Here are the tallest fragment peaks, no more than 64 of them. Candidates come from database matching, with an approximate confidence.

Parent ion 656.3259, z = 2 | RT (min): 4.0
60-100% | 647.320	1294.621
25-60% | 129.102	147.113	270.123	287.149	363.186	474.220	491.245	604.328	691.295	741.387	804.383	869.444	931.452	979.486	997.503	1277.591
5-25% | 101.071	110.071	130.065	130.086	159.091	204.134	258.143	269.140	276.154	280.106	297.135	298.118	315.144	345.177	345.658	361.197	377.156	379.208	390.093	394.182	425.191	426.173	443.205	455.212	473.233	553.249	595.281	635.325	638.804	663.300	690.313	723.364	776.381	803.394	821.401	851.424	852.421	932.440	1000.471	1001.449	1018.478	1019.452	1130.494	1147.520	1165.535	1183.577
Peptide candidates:
1. QWQQHIQSEK 99%
Mods: none
Formula: C57H86N18O18
Precursor mass error: +0.4 ppm
Order taken from the database: none
Peak assignments: 101.071 a1; 110.071 immonium H; 129.102 y1-18; 130.086 y1-17; 147.113 y1; 159.091 immonium W; 258.143 y2-18; 276.154 y2; 287.149 a2; 297.135 b2-18; 298.118 b2-17; 315.144 b2; 345.177 y3-18; 345.658 b5-18^2+; 363.186 y3; 379.208 int QHI; 394.182 int QQH; 425.191 b3-18; 426.173 b3-17; 443.205 b3; 473.233 y4-18; 474.220 y4-17; 491.245 y4; 553.249 b4-18; 604.328 y5; 647.320 p-18^2+; 690.313 b5-18; 691.295 b5-17; 741.387 y6; 803.394 b6-18; 804.383 b6-17; 821.401 b6; 852.421 y7-17; 869.444 y7; 931.452 b7-18; 932.440 b7-17; 979.486 y8-18; 997.503 y8; 1018.478 b8-18; 1147.520 b9-18; 1165.535 b9; 1183.577 y9

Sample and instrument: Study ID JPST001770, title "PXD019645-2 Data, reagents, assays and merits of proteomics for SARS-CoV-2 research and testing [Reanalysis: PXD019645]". Protein cleavage by trypsin. Spectrometer: Orbitrap Fusion Lumos.